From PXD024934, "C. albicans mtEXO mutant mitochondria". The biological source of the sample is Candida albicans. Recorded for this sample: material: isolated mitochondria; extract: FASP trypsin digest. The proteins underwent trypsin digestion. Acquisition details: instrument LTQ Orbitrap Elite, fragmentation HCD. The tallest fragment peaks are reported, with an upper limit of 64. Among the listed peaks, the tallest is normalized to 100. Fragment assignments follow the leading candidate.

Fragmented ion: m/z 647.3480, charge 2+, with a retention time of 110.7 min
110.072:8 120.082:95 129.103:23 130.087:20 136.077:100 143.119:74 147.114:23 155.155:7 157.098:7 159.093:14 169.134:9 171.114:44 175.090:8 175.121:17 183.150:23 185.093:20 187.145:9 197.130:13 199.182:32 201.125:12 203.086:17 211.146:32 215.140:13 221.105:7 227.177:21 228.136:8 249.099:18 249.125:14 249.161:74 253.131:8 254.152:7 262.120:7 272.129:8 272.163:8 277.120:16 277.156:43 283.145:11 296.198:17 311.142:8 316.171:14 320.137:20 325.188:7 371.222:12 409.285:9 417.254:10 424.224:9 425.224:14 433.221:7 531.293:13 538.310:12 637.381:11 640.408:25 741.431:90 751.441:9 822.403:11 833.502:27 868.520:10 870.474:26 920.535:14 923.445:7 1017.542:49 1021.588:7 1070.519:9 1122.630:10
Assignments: Imm-F = 120.082, Imm-Y = 136.077, y1 = 175.121, a2 = 249.161, b2 = 277.156, int PIN = 325.188, y6²⁺ = 371.222, b3 = 424.224, y4 = 531.293, y6 = 741.431, y7 = 870.474, y8 = 1017.542
Suggested sequence: LYFEPINLER (prob. 99%)
Monoisotopic mass: 1292.6765 Da; Precursor mass error: +3.8 ppm; Backbone bonds with an ion: 5 of 9; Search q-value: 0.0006; Precursor neutral mass: 1292.681 Da; Order not shown by the fragments: L1-Y2, P5-I6, N7-E9
Likely also present: AVTTSPVVLFMK (2+), giving y1 = 147.114, b2 = 171.114, b3 = 272.163, y3 = 425.224, y4 = 538.310, y5 = 637.381, y7 = 833.502, b9 = 868.520, y8 = 920.535, y9 = 1021.588, y10 = 1122.630